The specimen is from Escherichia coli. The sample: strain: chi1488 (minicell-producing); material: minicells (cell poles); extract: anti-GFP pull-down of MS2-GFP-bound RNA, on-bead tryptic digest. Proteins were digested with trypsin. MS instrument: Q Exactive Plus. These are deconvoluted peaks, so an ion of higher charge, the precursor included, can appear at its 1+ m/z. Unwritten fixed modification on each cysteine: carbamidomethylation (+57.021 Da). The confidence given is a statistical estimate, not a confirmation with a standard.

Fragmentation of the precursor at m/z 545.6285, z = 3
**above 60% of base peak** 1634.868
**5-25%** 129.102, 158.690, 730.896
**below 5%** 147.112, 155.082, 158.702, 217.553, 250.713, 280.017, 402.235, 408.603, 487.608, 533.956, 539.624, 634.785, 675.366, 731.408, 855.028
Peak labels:
129.102,y1-H2O
147.112,y1
402.235,y7^2
487.608,y13^3
539.624,p-H2O^3
675.366,y6
730.896,y13^2
1634.868,p
Peptide call: SSTLREASKDTLQAK
Confidence: highly likely, 90%
Molecular formula: C67H119N21O26; Monoisotopic mass: 1633.8635 Da; Error: +0.1 ppm; Bond coverage: 4 of 14; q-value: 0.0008; From protein: Aconitate hydratase A (acnA, P25516); Taxon: Escherichia coli; Measured neutral mass: 1633.864 Da